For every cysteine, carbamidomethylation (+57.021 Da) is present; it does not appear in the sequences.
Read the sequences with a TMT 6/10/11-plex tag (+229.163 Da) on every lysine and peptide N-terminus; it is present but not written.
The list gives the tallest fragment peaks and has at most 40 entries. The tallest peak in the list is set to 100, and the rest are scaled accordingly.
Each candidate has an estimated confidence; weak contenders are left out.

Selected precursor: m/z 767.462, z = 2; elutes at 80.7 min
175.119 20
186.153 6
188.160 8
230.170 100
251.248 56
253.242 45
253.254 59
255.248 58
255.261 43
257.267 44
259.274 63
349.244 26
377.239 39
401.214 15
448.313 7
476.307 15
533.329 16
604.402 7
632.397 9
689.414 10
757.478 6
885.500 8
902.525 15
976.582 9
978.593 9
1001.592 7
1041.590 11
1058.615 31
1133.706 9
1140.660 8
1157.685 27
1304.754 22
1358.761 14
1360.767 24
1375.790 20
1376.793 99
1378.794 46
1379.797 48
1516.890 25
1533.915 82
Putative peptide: FVGVGSKPER
Estimated probability: 0.99
Other contenders: none found
Formula: C64[13C]8H118N16[15N]2O18
Cleavages seen: 7 of 9
Protein's organism: Mytilus galloprovincialis
Observed mass: 1532.909 Da
Interpreted peaks:
175.119: y1
230.170: whole tag
349.244: a1
377.239: b1
401.214: y3
448.313: a2
476.307: b2
533.329: b3
604.402: a4
632.397: b4
689.414: b5
885.500: y6-NH3
902.525: y6
1001.592: y7
1041.590: y8-NH3
1058.615: y8
1133.706: b7
1140.660: y9-NH3
1157.685: y9
1533.915: p

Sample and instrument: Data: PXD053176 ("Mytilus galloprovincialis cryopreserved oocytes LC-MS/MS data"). Species: Mytilus galloprovincialis. Digestion of the proteins employed trypsin. The instrument was LTQ Orbitrap Elite.